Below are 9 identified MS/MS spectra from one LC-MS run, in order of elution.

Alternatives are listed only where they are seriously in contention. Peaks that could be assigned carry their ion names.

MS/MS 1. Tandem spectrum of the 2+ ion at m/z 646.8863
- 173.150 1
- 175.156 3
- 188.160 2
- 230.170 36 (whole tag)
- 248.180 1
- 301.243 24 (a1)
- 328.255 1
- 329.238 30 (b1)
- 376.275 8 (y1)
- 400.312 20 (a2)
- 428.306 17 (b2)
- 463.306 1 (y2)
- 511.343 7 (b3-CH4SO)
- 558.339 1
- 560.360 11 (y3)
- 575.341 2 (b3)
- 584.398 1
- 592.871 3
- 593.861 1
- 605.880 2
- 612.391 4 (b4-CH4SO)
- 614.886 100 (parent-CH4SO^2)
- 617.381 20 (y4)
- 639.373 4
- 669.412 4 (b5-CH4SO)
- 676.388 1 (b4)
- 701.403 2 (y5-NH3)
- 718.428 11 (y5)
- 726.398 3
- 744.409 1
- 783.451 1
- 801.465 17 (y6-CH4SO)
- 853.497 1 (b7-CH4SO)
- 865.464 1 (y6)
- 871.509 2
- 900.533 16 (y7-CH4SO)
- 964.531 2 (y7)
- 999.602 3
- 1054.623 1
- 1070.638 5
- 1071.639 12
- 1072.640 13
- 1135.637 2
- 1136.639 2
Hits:
1. (tmt)-VVM(ox)TGPSK(tmt) [confident, 99%]

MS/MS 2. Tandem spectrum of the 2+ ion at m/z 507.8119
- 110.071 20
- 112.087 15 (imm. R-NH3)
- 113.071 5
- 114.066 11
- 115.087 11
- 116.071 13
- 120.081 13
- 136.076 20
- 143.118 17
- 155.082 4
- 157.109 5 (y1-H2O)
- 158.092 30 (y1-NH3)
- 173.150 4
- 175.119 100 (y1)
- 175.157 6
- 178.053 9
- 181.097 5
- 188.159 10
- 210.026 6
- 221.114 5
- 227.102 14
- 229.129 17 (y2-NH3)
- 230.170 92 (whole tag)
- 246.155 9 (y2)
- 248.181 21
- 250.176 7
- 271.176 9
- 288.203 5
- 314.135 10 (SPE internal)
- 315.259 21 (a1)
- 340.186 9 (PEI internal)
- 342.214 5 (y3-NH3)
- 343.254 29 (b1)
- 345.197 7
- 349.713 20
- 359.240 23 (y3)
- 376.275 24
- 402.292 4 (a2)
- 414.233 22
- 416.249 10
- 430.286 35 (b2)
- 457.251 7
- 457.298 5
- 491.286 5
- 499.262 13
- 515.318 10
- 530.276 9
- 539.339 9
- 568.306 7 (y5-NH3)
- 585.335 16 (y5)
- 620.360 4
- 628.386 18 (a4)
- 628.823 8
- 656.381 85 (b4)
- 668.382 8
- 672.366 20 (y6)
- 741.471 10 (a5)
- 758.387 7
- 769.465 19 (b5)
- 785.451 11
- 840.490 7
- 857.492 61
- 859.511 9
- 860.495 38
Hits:
1. (tmt)-LSPEIAR [probable, 95%]

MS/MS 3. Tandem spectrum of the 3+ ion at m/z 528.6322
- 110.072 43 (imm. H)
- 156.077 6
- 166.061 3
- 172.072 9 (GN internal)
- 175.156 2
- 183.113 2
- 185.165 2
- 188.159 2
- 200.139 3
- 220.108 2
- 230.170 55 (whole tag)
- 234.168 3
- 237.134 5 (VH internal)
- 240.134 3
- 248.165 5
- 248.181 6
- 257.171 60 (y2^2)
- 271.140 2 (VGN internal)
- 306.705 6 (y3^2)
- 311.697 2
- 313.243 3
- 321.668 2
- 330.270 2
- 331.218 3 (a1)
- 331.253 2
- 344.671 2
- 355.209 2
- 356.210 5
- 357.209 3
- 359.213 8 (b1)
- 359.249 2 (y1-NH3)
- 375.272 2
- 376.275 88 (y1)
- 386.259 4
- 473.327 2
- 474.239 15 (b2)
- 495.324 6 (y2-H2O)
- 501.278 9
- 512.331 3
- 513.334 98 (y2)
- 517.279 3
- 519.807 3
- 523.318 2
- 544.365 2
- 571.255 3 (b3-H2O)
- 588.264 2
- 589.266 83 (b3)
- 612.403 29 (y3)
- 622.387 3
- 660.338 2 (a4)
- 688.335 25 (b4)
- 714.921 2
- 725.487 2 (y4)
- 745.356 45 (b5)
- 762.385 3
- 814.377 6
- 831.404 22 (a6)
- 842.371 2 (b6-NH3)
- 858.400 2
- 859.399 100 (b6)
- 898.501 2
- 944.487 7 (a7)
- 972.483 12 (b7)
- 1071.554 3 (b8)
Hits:
1. (tmt)-EDDVGNIVHK(tmt) [confident, 99%]

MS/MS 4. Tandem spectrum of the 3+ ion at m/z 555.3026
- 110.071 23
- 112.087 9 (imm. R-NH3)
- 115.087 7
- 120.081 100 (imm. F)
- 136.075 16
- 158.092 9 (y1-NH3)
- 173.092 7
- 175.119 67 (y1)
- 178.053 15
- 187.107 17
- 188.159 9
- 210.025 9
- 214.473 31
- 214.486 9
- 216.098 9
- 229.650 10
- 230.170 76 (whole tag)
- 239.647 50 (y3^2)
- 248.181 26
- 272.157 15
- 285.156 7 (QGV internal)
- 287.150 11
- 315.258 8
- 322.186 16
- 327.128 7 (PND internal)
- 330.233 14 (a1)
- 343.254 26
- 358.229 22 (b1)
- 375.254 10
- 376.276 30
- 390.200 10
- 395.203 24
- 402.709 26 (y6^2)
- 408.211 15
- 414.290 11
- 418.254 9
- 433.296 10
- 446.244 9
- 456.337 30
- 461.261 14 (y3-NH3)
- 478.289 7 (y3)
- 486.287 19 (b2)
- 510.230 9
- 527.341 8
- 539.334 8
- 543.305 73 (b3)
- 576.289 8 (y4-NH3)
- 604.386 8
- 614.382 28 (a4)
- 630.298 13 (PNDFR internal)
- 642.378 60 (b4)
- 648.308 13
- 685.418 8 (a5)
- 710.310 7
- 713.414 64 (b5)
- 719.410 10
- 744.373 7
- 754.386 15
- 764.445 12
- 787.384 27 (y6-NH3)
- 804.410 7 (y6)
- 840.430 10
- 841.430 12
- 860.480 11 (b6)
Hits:
1. (tmt)-QQGVAFPNDFRR [confident, 99%]

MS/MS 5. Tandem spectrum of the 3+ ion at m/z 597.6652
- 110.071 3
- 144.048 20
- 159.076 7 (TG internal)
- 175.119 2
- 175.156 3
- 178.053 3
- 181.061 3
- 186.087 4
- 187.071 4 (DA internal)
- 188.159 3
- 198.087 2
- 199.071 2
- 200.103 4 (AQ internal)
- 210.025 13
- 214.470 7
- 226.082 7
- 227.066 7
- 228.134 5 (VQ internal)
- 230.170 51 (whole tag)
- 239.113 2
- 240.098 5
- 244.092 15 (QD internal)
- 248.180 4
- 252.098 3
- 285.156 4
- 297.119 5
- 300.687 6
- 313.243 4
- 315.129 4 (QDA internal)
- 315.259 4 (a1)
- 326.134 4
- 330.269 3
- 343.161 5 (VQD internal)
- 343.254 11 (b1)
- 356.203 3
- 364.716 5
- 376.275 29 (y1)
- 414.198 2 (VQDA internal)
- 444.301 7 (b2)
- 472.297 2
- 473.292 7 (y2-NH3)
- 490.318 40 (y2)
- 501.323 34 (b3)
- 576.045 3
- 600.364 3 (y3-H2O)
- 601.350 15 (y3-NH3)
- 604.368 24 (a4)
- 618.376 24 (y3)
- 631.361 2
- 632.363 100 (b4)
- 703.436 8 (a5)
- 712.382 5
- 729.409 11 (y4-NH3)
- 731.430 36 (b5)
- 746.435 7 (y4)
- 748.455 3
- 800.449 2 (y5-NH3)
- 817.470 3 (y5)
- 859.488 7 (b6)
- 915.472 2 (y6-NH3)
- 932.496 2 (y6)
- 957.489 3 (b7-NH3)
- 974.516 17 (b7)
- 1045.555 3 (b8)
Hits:
1. (tmt)-LTGMVQDAQQNK(tmt) [confident, 99%]

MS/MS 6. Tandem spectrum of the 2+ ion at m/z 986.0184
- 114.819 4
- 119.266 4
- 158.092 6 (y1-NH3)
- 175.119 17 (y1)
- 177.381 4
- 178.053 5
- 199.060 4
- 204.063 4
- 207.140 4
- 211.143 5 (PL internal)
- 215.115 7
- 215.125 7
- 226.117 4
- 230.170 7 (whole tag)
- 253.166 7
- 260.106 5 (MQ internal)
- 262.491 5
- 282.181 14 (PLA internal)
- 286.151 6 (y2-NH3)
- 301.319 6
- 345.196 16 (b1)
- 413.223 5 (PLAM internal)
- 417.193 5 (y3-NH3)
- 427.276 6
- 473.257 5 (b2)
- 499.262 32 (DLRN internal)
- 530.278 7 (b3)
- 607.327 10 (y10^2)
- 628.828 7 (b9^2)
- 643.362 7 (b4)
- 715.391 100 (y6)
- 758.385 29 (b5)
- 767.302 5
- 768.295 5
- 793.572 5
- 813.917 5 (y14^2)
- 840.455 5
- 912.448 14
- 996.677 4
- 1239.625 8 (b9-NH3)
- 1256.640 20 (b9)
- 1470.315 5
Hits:
1. (tmt)-DQGIDLRNDPLAMQR [confident, 99%]

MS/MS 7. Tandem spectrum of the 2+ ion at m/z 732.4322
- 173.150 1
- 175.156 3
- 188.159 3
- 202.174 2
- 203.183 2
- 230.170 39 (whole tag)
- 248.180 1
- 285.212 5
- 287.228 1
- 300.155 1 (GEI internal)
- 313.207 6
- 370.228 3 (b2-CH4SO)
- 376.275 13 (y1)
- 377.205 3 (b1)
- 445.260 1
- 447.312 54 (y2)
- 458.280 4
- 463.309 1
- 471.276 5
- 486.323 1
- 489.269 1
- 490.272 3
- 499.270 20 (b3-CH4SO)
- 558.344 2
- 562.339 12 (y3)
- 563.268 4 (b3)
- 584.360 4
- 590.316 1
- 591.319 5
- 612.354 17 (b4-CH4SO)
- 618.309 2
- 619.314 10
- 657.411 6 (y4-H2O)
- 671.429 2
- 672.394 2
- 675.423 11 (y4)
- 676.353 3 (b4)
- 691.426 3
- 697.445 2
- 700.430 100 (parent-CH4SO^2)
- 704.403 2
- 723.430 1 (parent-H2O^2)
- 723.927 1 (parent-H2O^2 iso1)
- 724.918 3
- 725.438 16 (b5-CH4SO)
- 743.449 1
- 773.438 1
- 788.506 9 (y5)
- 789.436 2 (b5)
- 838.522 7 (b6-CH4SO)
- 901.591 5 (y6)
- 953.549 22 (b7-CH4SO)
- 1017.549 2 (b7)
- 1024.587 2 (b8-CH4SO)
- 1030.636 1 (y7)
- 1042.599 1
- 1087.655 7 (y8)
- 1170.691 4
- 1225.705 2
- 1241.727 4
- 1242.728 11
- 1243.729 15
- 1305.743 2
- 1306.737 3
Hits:
1. (tmt)-M(ox)GEIIIDAK(tmt) [confident, 99%]

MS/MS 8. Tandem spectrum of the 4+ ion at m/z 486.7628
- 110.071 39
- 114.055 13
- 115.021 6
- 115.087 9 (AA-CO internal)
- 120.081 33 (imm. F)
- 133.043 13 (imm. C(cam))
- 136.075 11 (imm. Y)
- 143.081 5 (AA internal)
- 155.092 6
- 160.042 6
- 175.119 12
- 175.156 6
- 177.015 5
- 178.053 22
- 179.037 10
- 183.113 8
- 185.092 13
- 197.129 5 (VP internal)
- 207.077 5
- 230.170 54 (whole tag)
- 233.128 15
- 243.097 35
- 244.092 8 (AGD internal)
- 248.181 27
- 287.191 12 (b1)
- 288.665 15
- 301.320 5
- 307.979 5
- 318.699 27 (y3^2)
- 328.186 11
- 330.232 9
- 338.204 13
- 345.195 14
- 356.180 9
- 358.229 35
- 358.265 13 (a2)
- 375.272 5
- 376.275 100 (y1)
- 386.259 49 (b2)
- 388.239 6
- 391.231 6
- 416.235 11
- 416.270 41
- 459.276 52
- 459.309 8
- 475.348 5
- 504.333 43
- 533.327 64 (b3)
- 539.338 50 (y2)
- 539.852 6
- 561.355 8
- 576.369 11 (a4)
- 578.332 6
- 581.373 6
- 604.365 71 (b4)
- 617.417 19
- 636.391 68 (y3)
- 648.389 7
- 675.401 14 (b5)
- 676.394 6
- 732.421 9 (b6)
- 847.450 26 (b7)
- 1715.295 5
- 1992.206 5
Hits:
1. (tmt)-GVFAAGDC(cam)TTVPYK(tmt) [confident, 99%]

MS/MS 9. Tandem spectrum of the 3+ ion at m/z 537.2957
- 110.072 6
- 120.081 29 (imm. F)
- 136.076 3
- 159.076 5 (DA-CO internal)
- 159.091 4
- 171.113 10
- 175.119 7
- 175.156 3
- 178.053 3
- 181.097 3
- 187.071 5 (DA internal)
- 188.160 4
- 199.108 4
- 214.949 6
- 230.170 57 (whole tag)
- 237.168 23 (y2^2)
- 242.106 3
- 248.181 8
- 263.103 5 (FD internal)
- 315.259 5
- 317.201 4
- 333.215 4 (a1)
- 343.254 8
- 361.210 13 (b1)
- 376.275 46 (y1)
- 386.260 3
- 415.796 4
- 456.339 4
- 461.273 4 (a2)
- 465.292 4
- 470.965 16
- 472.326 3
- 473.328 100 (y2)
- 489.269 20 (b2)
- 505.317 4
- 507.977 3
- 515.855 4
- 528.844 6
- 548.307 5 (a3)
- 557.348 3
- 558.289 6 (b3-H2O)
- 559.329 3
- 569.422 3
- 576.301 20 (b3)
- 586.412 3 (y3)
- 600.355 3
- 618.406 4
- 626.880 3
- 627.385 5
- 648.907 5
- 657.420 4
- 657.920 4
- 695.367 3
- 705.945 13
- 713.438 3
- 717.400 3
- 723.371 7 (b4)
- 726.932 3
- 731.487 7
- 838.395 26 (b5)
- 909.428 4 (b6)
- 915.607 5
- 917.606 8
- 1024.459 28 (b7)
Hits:
1. (tmt)-MQSFDADIPK(tmt) [confident, 99%]

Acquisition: Proteolytic enzyme: trypsin.